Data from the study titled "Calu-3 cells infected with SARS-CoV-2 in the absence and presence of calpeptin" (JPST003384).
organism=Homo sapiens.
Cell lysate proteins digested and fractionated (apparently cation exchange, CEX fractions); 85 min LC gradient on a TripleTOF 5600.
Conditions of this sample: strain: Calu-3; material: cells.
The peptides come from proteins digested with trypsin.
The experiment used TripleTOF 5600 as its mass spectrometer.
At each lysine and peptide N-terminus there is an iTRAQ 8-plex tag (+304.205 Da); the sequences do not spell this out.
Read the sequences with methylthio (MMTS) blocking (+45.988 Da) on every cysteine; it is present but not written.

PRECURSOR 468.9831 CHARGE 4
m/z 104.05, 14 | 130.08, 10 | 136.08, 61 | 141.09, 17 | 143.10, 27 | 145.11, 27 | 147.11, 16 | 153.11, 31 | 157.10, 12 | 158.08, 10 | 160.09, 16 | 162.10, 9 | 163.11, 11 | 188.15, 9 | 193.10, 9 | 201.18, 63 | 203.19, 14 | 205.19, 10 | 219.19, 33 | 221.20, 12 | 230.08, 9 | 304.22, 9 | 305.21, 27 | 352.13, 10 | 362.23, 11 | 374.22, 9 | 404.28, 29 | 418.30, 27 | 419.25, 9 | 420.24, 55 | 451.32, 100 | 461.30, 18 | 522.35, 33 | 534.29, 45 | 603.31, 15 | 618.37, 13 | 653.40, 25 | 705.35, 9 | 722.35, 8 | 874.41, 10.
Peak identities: immonium M at 104.05 | immonium Y at 136.08 | tag ion at 305.21 | internal-MGY at 352.13 | b1 at 420.24 | y1 at 451.32 | y2 at 522.35 | b2 at 534.29 | b3-H2O at 603.31 | y3 at 653.40 | b4-NH3 at 705.35 | b4 at 722.35
Plausible peptides:
1) DNSTMGYM[+15.9949]MAK, probability 0.50
2) DNSTM[+15.9949]GYMMAK, probability 0.45
The fragments leave the site open.
Observed mass: 1871.903 Da